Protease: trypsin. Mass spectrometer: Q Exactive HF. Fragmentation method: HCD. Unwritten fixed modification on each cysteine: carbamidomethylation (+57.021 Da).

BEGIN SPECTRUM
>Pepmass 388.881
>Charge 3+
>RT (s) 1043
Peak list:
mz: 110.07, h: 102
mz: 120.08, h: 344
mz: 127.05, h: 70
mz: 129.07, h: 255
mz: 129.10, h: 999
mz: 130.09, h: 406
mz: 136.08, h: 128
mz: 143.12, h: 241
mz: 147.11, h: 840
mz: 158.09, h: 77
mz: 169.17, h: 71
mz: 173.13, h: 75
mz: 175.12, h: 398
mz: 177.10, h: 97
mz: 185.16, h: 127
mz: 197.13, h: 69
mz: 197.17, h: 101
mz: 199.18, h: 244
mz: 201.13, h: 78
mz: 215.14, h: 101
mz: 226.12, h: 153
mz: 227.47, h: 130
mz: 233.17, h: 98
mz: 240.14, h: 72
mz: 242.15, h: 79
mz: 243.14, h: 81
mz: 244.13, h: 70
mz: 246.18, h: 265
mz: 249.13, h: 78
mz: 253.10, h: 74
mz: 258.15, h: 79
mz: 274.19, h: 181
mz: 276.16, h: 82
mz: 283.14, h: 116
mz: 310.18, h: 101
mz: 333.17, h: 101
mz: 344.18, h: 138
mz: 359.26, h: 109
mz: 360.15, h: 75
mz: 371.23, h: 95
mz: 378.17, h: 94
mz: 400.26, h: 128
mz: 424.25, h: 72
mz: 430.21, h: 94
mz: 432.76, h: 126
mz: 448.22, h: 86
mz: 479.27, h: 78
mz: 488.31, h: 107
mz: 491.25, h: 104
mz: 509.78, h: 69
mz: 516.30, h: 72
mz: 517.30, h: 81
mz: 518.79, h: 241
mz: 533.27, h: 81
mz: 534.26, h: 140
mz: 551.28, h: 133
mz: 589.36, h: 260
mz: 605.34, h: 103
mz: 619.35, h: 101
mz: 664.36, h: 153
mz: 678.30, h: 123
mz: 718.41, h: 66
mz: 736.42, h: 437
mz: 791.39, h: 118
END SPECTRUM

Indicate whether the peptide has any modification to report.
The answer is no.

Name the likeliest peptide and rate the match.
#1 GAGDKFTELVK (prob. 99%)

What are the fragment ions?
129.10 [y1-H2O] | 147.11 [y1] | 736.42 [y6] | 130.09 [y1-NH3] | 120.08 [F immonium] | 246.18 [y2] | 589.36 [y5] | 129.07 [b2] | 518.79 [y9^2] | 344.18 [int. TEL] | 432.76 [y7^2] | 359.26 [y3] | 488.31 [y4] | 491.25 [int. FTEL] | 378.17 [int. FTE] | 448.22 [int. GDKF] | 158.09 [a3] | 360.15 [int. FTE-H2O] | 424.25 [y7-NH3^2] | 509.78 [y9-H2O^2] | 718.41 [y6-H2O]